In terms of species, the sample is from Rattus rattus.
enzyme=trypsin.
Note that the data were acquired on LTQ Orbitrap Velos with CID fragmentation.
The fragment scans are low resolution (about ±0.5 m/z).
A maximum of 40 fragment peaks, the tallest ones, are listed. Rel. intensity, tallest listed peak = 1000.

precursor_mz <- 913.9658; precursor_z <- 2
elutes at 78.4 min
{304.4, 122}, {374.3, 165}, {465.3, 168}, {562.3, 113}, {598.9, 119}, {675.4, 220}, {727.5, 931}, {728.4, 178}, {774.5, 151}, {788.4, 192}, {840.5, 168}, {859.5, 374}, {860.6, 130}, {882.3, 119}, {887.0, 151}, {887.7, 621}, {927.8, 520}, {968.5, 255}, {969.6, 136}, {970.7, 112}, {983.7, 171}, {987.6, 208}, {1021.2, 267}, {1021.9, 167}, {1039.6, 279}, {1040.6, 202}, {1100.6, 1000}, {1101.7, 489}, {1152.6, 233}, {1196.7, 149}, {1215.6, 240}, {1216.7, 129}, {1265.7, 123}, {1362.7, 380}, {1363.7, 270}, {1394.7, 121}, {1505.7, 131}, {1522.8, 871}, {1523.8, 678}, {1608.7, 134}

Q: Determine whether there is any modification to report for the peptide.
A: Yes, report an iTRAQ 8-plex tag on the N-terminus and carbamidomethylation on C1.

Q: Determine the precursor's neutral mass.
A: Using (m/z − 1.00728) × 2, the mass is 1825.917 Da.

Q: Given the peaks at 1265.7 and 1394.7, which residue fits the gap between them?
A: Here the gap is 129.0, a match for glutamate (E) with its residue mass of 129.0.

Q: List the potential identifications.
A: (itraq8)-C(cam)FDLQALLEEER
Reliability: 99%
Competing matches: none close

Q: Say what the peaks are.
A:
  1100.6 y9
  727.5 b3
  1101.7 y9 M+1
  1362.7 y11
  859.5 y7
  1039.6 b6
  1363.7 y11 M+1
  968.5 b5
  1215.6 y10
  1152.6 b7
  675.4 y5
  987.6 y8
  1040.6 b6 M+1
  788.4 y6
  728.4 b3 M+1
  840.5 b4
  465.3 b1
  860.6 y7 M+1
  1216.7 y10 M+1
  1265.7 b8
  304.4 y2
  1394.7 b9
  562.3 y4

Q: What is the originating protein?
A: Sarcolemmal membrane-associated protein (Slmap, A0A8I5ZPF2, Rattus norvegicus), residues 520 to 531.

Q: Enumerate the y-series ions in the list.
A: y2, y4, y5, y6, y7, y8, y9, y10 and y11.

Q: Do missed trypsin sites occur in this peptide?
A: No.